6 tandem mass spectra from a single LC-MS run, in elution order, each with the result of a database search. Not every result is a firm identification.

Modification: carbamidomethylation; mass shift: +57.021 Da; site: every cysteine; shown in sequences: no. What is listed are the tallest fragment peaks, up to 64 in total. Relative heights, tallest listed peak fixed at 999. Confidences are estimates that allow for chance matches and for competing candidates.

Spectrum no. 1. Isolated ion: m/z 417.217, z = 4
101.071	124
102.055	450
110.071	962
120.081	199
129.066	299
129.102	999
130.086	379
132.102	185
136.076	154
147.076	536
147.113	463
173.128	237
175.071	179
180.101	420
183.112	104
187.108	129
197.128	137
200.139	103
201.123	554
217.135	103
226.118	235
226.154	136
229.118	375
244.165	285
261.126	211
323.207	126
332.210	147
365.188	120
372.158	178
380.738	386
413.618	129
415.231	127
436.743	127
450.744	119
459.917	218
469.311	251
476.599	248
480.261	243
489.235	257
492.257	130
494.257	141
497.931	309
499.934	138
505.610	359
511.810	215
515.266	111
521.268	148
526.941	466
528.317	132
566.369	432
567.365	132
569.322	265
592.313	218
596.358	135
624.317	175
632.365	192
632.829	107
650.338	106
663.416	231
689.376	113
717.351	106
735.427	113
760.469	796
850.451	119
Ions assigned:
102.055 imm. E
110.071 imm. H
129.102 y1-H2O
130.086 y1-NH3
147.076 a2
147.113 y1
175.071 b2
365.188 y6++
415.231 y4-CH4SO
459.917 y11+++
497.931 y12+++
526.941 y13+++
528.317 y5-CH4SO
592.313 y5
624.317 y10-NH3++
632.829 y10++
689.376 y11++
Peptide matches:
* SSNLERHLHLM[+15.9949]ANK (prob. 0.99)
Modifications: oxidation on M11; Molecular formula: C69H116N24O22S; Intensity explained: 37%

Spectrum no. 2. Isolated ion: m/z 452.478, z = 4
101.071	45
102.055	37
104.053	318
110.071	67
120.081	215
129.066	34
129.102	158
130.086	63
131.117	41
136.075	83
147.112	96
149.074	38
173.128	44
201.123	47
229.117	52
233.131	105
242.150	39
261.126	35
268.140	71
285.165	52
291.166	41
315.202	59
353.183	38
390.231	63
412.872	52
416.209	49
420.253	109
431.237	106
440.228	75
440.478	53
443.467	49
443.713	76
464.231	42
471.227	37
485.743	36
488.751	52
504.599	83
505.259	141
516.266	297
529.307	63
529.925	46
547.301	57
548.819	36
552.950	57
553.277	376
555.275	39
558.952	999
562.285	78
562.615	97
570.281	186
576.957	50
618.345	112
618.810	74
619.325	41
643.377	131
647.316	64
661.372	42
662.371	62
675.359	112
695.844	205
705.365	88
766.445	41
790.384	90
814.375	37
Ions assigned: none made
Peptide matches: no reliable match

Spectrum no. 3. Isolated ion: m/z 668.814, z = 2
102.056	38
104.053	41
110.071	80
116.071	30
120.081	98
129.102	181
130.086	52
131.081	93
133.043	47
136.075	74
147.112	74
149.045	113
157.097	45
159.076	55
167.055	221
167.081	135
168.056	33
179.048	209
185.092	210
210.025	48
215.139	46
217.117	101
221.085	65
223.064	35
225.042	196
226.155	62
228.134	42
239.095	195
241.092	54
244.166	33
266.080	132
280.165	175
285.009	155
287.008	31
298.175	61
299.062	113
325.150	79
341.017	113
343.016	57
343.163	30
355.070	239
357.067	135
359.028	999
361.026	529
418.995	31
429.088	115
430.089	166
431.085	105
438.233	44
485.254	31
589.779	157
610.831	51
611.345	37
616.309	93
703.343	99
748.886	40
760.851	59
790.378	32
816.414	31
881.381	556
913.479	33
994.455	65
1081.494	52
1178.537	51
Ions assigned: none made
Peptide matches: no confident match

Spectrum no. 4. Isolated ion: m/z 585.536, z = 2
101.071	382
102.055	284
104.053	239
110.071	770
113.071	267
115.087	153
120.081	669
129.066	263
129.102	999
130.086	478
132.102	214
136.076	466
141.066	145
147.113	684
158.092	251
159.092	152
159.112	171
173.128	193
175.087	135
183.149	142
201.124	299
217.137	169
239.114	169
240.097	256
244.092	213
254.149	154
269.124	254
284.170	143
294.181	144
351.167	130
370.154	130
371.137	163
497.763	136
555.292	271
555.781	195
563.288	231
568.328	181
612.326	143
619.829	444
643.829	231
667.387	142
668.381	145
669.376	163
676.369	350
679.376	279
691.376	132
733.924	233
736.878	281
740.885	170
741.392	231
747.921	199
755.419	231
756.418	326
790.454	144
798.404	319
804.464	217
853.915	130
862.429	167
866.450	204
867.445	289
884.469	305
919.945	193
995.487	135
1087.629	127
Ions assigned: none made
Peptide matches: no confident match

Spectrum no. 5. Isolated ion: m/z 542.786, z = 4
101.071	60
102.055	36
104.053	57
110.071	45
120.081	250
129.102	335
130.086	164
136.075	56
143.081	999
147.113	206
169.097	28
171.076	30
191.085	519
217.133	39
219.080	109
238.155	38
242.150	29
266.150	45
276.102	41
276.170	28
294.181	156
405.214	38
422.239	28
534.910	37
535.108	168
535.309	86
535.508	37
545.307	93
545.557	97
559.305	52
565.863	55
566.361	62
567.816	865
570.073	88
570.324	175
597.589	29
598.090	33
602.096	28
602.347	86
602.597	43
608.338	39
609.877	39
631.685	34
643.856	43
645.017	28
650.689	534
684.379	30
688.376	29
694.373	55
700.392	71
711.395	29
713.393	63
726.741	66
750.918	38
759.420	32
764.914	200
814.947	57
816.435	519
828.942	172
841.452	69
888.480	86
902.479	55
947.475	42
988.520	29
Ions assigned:
101.071 imm. Q
102.055 imm. E
104.053 imm. M
120.081 imm. F
129.102 y1-H2O
130.086 y1-NH3
143.081 internal-AA
147.113 y1
191.085 a2
219.080 b2
242.150 internal-GAI
276.102 b3
276.170 y2-H2O
294.181 y2
405.214 y3-NH3
422.239 y3
559.305 y10-NH3++
567.816 y10++
631.685 y17+++
650.689 y18+++
694.373 y19+++
Peptide matches:
* SMGAIVRGFDTRAAALEQFK (prob. 0.90)
Modifications: none; Molecular formula: C95H154N28O28S; Intensity explained: 59%

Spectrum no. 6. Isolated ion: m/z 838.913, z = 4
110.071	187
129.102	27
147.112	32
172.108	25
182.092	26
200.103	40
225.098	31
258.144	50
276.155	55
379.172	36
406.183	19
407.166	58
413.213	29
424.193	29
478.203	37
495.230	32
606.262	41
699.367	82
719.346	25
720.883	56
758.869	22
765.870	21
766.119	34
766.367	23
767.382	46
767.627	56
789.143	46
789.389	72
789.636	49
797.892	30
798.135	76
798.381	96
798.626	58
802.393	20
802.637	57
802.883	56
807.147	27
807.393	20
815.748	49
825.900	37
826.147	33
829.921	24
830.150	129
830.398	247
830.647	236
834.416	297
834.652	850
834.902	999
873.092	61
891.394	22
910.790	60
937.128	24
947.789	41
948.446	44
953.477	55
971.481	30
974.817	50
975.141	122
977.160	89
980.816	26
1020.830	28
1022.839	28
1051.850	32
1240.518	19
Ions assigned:
110.071 imm. H
129.102 y1-H2O
147.112 y1
172.108 a2
182.092 b2-H2O
200.103 b2
225.098 internal-SH
258.144 y2-H2O
276.155 y2
406.183 b4-H2O
407.166 b4-NH3
413.213 y3
424.193 b4
478.203 b5-NH3
495.230 b5
606.262 b6-NH3
699.367 y17+++
719.346 b7-NH3
720.883 y12++
767.382 y26++++
767.627 y26++++ 13C
789.143 y27++++
789.389 y27++++ 13C
789.636 y27++++ 13C2
815.748 y20+++
834.416 prec-H2O++++
834.652 prec-NH3++++
834.902 prec-NH3++++ 13C
873.092 y22+++
891.394 b9-NH3
910.790 y23+++
953.477 y24+++
977.160 y25+++
980.816 b26+++
1022.839 y26+++
1051.850 y27+++
1240.518 b12-NH3
Peptide matches:
* QASHAQLGDAYDQEIRELRATLEMVNHEK (prob. 0.90)
Modifications: none; Molecular formula: C141H226N44O49S; Intensity explained: 70%

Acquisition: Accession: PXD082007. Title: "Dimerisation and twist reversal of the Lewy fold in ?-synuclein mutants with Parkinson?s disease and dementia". This sample is of Homo sapiens origin. Cleaved with trypsin. Spectra were acquired by HCD fragmentation.